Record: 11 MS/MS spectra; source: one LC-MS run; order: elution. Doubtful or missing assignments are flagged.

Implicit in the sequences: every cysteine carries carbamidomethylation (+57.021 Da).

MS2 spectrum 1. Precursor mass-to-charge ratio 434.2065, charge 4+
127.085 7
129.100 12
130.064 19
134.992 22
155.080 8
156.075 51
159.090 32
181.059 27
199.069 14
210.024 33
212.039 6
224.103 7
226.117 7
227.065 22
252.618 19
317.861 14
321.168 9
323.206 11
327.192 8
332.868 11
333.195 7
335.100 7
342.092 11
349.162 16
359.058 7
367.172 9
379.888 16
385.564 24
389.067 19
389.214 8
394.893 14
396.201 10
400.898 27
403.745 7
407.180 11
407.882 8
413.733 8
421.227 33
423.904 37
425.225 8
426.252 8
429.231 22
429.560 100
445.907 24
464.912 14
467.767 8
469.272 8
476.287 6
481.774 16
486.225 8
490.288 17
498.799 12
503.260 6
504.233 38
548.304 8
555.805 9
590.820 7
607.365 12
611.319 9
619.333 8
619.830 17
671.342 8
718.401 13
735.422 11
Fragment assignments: [(156.075, "y1"), (504.233, "y5"), (445.907, "y12+++"), (227.065, "b2"), (252.618, "y5++"), (619.830, "y11++"), (349.162, "int PGGH"), (199.069, "a2"), (464.912, "y13+++"), (323.206, "int PPK"), (342.092, "b3"), (407.180, "y4"), (555.805, "y10++"), (611.319, "y11-NH3++"), (503.260, "y14+++")]
Plausible peptides:
#1 [Gln->pyro-Glu]-QDDGPQQRPPKPGGHH | 99%
Mass error: -3.5 ppm
Matched intensity: 27%
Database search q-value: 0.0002
Stretches of unproven order: Q1-D2, Q7-K11, G13-H15

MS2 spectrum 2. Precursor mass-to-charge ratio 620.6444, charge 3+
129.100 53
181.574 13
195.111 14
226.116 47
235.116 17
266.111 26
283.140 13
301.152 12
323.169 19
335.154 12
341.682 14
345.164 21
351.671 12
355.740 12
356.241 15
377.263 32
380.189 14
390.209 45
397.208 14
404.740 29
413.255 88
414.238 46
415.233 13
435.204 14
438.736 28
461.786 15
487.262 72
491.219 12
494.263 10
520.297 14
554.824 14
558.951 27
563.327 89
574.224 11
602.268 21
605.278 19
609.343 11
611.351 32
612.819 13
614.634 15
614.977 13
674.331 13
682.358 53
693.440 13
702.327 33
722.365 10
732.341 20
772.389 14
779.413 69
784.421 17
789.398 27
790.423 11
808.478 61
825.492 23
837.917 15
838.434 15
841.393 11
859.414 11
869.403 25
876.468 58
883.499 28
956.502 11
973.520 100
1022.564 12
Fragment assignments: [(973.520, "y9"), (487.262, "y9++"), (779.413, "y7"), (876.468, "y8"), (682.358, "y6"), (226.116, "y2-H2O"), (390.209, "y7++"), (438.736, "y8++"), (558.951, "y16+++"), (789.398, "y15++"), (266.111, "b3-NH3"), (869.403, "b9-H2O"), (732.341, "b8-H2O"), (323.169, "int PPQ"), (605.278, "int PQQGGH"), (614.634, "p-H2O+++"), (837.917, "y16++"), (341.682, "y6++"), (435.204, "b9-H2O++"), (380.189, "b4"), (614.977, "p-NH3+++"), (612.819, "y12++"), (283.140, "b3"), (491.219, "b5-NH3"), (956.502, "y9-NH3")]
Plausible peptides:
#1 QGPPQQGGHPPPPQGRPQ | 90%
Mass error: -3.9 ppm
Matched intensity: 46%
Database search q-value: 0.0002
Stretches of unproven order: Q1-G2, G7-H9, P13-Q18

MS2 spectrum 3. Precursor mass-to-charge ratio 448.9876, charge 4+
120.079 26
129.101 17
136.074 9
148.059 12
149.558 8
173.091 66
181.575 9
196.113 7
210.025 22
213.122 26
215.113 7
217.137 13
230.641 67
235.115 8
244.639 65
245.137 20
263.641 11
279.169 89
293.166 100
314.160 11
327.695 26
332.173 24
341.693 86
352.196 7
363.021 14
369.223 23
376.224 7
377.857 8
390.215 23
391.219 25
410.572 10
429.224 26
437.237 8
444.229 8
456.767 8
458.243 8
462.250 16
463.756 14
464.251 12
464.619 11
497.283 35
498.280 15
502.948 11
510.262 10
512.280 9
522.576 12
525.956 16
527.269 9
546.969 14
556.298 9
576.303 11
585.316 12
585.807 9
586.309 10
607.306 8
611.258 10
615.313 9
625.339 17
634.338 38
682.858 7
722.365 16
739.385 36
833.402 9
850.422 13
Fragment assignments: [(293.166, "b5++"), (341.693, "b6++"), (244.639, "b4++"), (739.385, "y6"), (497.283, "y4"), (120.079, "imm. F"), (213.122, "y2"), (429.224, "int HPPP"), (391.219, "b3"), (332.173, "int HPP"), (369.223, "y3"), (390.215, "b7++"), (625.339, "y5"), (722.365, "y6-NH3"), (463.756, "b8++"), (850.422, "y7-NH3"), (585.316, "b5"), (527.269, "int NQQR"), (196.113, "b3++"), (352.196, "b9+++")]
Plausible peptides:
#1 RHPPPPPFQNQQRPP | 99%
Mass error: -3.8 ppm
Matched intensity: 45%
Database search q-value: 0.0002
Stretches of unproven order: R1-P3

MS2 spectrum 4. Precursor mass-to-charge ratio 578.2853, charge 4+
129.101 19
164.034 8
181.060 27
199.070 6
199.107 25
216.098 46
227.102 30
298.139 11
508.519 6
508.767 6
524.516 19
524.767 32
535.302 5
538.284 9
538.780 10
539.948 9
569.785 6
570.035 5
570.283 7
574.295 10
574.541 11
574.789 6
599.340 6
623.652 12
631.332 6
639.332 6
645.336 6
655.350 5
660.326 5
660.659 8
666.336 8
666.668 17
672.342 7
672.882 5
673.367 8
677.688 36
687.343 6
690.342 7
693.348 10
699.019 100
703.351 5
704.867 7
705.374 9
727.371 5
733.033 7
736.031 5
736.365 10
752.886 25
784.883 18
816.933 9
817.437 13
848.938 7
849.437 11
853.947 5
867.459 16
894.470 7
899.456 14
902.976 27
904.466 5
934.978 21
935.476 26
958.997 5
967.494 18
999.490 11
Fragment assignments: [(699.019, "y16+++"), (216.098, "b2"), (524.767, "y16++++ 13C"), (902.976, "y14-CH4SO++"), (935.476, "y14++ 13C"), (752.886, "y11-CH4SO++"), (934.978, "y14++"), (524.516, "y16++++"), (784.883, "y11++"), (967.494, "y15-CH4SO++"), (666.668, "y15+++"), (867.459, "y13-CH4SO++"), (899.456, "y13++"), (817.437, "y12-CH4SO++ 13C"), (623.652, "y14+++"), (298.139, "int PEA"), (999.490, "y15++"), (849.437, "y12++ 13C"), (816.933, "y12-CH4SO++"), (705.374, "y10++ 13C"), (704.867, "y10++"), (848.938, "y12++"), (199.070, "b2-NH3"), (631.332, "y9++")]
Plausible peptides:
#1 SQPEATKCFQWQRNM[Oxidation]RKV | 90%
Mass error: -1.6 ppm
Matched intensity: 56%
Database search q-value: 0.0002
Stretches of unproven order: S1-Q2, Q10-V18

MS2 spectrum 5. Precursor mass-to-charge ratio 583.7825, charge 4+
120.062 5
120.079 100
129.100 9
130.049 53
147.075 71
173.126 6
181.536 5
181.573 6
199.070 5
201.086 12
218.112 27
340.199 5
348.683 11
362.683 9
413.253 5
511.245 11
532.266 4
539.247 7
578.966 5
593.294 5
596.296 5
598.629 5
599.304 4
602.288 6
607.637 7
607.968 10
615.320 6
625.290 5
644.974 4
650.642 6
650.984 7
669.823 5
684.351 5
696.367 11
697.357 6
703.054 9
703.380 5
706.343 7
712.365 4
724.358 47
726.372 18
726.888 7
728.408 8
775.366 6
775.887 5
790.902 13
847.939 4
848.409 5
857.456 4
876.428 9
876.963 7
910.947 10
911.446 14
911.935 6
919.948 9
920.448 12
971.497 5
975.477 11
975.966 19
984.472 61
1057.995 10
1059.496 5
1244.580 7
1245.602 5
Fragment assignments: [(120.079, "imm. F"), (147.075, "y1"), (984.472, "b20++"), (130.049, "y1-NH3"), (724.358, "b8"), (218.112, "y2"), (975.966, "b20-NH3++"), (726.372, "b15++"), (911.446, "y18++"), (790.902, "b16++"), (201.086, "y2-NH3"), (920.448, "b19++ 13C"), (975.477, "b20-H2O++"), (511.245, "b5"), (910.947, "b19-H2O++"), (1057.995, "b21++"), (876.428, "b18++"), (919.948, "b19++"), (362.683, "b8++"), (706.343, "b8-H2O"), (615.320, "int PGGKQF"), (625.290, "b7"), (596.296, "b13++"), (340.199, "int PGGK"), (847.939, "b17++")]
Plausible peptides:
#1 GKGMHGGVPGGKQFIENGSEFAQ | 99%
Mass error: -2.4 ppm
Matched intensity: 69%
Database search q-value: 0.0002
Stretches of unproven order: G1-H5, P9-Q13, F14-I15

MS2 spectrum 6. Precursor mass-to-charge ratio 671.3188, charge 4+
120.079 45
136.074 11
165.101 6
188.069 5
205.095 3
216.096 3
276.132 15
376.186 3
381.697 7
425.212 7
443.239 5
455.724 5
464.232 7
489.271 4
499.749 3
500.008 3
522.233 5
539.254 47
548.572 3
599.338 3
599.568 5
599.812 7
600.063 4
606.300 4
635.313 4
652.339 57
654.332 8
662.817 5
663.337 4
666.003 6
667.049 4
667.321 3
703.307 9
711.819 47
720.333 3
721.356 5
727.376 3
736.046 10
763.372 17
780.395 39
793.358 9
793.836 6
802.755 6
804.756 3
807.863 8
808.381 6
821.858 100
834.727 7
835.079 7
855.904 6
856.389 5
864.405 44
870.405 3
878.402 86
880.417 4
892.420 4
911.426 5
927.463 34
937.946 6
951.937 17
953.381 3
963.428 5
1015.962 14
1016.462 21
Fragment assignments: [(821.858, "b15++"), (878.402, "b16++"), (652.339, "y5"), (539.254, "y4"), (711.819, "b13++"), (120.079, "imm. F"), (780.395, "y6"), (927.463, "y7"), (1016.462, "b18++ 13C"), (951.937, "b17++"), (763.372, "y6-NH3"), (276.132, "int FQ"), (1015.962, "b18++"), (136.074, "imm. Y"), (793.358, "b14++"), (703.307, "b6-NH3"), (425.212, "y3"), (381.697, "y6-H2O++"), (464.232, "y7++"), (165.101, "b3++"), (963.428, "b9"), (455.724, "y7-NH3++"), (522.233, "y4-NH3"), (443.239, "b4"), (635.313, "y5-NH3"), (606.300, "b5"), (216.096, "int TN"), (720.333, "b6")]
Plausible peptides:
#1 RATNYNAGDRSTDYGIFQINSRY | 99%
Mass error: -4.5 ppm
Matched intensity: 75%
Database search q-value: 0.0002
Stretches of unproven order: R1-T3, A7-D9, R10-D13, S21-Y23

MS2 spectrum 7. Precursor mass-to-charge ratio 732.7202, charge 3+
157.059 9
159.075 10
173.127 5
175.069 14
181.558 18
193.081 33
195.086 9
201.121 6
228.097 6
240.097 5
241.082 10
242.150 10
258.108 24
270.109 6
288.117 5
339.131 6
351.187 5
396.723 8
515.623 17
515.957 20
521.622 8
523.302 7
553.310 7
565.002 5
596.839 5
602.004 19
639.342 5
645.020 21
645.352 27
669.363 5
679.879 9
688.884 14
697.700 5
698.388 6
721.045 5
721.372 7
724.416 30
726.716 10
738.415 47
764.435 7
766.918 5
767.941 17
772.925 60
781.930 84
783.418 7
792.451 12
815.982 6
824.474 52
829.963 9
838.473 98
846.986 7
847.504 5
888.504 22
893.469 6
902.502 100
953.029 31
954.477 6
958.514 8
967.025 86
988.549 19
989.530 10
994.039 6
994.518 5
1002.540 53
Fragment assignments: [(902.502, "b16++"), (838.473, "b15++"), (967.025, "b17++"), (781.930, "b14++"), (772.925, "b14-H2O++"), (1002.540, "b18++"), (738.415, "b13++"), (193.081, "y2"), (258.108, "int QE"), (688.884, "b12++"), (175.069, "y2-H2O"), (792.451, "b7"), (242.150, "int QL"), (726.716, "p-H2O+++"), (159.075, "int AS"), (829.963, "b15-NH3++"), (195.086, "b2"), (679.879, "b12-H2O++"), (396.723, "b7++"), (958.514, "b17-NH3++"), (523.302, "b9++"), (201.121, "int LS"), (270.109, "int EAS-H2O"), (994.039, "b18-NH3++"), (596.839, "b10++"), (173.127, "int LS-CO"), (240.097, "int QE-H2O"), (288.117, "int EAS"), (351.187, "b3")]
Plausible peptides:
#1 GHRQLSLPRFPSVSLQEASS | 99%
Mass error: -2.7 ppm
Matched intensity: 63%
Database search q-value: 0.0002
Stretches of unproven order: G1-H2, Q4-L7, P8-R9, P11-S12

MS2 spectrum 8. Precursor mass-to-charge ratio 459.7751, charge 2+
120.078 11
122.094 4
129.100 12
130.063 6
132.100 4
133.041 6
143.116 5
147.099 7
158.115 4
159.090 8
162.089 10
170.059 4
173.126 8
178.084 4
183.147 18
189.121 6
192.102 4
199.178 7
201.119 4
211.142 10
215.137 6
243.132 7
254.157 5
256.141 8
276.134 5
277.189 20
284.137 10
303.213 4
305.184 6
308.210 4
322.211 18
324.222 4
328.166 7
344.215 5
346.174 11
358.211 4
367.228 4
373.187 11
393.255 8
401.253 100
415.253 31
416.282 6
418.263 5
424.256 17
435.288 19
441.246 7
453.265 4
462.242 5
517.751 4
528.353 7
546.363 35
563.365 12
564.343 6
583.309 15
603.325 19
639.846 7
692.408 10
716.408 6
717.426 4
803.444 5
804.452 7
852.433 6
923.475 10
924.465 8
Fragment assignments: nothing assigned
Plausible peptides: unassigned

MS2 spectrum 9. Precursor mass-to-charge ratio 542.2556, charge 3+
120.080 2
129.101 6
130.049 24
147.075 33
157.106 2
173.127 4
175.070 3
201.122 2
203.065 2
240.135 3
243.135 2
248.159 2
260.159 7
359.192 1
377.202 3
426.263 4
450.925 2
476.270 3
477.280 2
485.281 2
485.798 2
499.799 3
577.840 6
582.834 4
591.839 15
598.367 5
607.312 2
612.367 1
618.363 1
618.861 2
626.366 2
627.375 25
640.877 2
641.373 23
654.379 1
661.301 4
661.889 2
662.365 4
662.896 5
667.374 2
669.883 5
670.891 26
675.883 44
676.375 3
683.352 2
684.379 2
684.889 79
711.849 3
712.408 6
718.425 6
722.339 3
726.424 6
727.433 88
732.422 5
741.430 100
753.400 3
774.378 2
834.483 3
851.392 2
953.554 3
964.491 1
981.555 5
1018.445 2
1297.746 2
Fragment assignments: [(661.301, "b6"), (175.070, "a2"), (476.270, "y4"), (711.849, "y12++"), (377.202, "y3"), (722.339, "y6"), (248.159, "y2"), (774.378, "b7"), (1018.445, "b9"), (851.392, "y7"), (203.065, "b2"), (683.352, "y11++"), (607.312, "y5"), (359.192, "y3-H2O")]
Plausible peptides:
#1 DSGCKLLEDMVEKT | 90%
Mass error: -2.1 ppm
Matched intensity: 5%
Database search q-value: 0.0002
Stretches of unproven order: D1-S2, C4-L6, K13-T14

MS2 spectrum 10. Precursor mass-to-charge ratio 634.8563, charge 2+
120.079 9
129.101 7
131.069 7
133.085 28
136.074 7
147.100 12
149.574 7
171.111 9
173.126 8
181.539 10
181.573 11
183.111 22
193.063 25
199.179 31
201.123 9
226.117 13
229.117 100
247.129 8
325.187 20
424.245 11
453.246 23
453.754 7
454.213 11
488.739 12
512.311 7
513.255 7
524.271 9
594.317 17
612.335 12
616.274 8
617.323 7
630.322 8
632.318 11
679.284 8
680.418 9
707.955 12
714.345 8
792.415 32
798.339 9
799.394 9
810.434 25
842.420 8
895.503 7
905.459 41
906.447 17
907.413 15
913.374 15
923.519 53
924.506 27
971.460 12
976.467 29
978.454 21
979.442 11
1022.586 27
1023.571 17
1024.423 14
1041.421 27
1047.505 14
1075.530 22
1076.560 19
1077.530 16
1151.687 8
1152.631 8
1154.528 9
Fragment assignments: [(229.117, "y2-H2O"), (923.519, "b9"), (1022.586, "b10"), (810.434, "b8"), (325.187, "b3"), (612.335, "b6"), (247.129, "y2")]
Plausible peptides:
#1 VPQVSTPTLVEV | 90%
Mass error: -3.4 ppm
Matched intensity: 23%
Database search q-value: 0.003
Stretches of unproven order: V1-Q3, V4-T6, P7-T8, E11-V12

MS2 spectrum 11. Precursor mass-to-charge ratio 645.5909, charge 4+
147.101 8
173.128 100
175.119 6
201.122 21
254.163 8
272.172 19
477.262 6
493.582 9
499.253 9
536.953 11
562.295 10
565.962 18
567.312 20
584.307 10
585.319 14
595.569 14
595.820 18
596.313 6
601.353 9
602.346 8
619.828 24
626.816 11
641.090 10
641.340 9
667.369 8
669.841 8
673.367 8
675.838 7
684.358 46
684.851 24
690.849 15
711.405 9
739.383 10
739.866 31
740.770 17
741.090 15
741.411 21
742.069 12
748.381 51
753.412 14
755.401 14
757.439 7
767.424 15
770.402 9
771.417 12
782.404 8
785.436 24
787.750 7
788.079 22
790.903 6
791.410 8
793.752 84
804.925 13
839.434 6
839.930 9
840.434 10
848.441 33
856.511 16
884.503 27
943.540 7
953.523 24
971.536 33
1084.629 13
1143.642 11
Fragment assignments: nothing assigned
Plausible peptides: unidentified

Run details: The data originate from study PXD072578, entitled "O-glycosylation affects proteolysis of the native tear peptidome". Organism of origin: Homo sapiens. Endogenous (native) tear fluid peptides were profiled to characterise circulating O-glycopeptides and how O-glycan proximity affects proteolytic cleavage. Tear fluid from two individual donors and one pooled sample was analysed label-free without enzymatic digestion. Tear proteins reduced (DTT) and alkylated (IAA), passed through 10 kDa filter; filtrate peptides desalted on Strata-X SPE; nanoLC on Ultimate3000 with Orbitrap Eclipse, HCD-product-dependent ETD/EThcD; Byonic search. The sample: material: tear fluid; extract: endogenous peptides (10 kDa filtrate). Proteolytic digestion was not part of the sample preparation. For these measurements the instrument was Orbitrap Eclipse and fragmentation was done by HCD.